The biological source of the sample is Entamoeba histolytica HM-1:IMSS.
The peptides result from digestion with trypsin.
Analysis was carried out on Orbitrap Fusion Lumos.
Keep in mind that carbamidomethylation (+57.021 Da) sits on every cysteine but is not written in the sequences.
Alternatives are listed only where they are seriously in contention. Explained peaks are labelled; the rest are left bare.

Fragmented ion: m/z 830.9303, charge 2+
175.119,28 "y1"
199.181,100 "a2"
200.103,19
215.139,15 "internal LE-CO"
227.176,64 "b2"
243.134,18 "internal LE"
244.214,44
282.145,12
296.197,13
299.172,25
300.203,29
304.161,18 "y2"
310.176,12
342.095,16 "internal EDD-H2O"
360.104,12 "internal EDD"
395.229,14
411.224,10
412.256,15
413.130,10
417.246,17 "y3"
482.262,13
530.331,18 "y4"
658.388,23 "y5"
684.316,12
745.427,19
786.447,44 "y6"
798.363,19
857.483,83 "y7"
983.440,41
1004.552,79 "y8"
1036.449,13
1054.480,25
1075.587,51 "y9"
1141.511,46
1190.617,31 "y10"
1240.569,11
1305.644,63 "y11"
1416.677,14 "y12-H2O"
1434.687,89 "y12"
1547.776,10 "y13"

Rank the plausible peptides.
ILEDDAFAQQLIER (0.99)
Looks chimeric with: QAVIIGYFSDASVSAGQNSDATYK (3+, m/z 831.40): b2 200.103, b3 299.172, y2 310.176, y3 411.224, b4 412.256, y4 482.262, y6 684.316, b7 745.427, y7 798.363, y9 983.440, y10 1054.480, y11 1141.511